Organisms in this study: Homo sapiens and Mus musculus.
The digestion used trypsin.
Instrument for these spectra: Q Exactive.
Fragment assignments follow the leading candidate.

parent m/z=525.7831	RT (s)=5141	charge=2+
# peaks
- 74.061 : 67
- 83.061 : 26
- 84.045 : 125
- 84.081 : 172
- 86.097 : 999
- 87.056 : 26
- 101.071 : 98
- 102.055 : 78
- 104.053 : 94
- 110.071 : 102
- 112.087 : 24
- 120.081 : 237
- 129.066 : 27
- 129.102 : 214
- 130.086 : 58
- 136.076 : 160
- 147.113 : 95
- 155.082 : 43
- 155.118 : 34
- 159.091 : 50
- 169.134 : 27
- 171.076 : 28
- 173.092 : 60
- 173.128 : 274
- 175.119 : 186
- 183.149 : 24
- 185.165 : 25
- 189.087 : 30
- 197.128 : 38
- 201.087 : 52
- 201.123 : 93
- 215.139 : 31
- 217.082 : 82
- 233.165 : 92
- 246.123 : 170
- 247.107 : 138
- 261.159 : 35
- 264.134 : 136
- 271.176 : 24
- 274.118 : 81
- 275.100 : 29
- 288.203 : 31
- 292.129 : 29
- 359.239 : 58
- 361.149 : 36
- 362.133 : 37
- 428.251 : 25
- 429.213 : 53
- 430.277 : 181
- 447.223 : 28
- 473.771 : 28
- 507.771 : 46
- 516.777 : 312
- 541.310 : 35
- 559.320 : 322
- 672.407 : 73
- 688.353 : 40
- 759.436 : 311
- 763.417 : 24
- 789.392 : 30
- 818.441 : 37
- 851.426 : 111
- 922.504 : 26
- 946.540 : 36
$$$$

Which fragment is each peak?
y(1) +R 175.12
y(2) +L 288.20
y(3) +A 359.24
y(4) +A 430.28
y(5) +E 559.32
y(6) +I 672.41
y(7) +S 759.44
y(8) +Y 922.50
b(2) +QY 292.13
y(2)-NH3 271.18
y(5)-H2O 541.31
b(2)-H2O 274.12
b(2)-NH3 275.10
b(3)-H2O 361.15
b(3)-NH3 362.13
a(1) 101.07
a(2) 264.13
parent-H2O++ 516.78
internal EA-CO 173.09
internal SI-CO 173.13
internal EA 201.09
internal SI 201.12
Imm-E-H2O 84.05
Imm-L/I 86.10
Imm-E 102.06
Imm-R-NH3 112.09
Imm-Y 136.08

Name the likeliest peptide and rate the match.
QYSIEAALR 0.99

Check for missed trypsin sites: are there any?
The peptide contains none.

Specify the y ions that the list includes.
y1, y2, y3, y4, y5, y6, y7 and y8.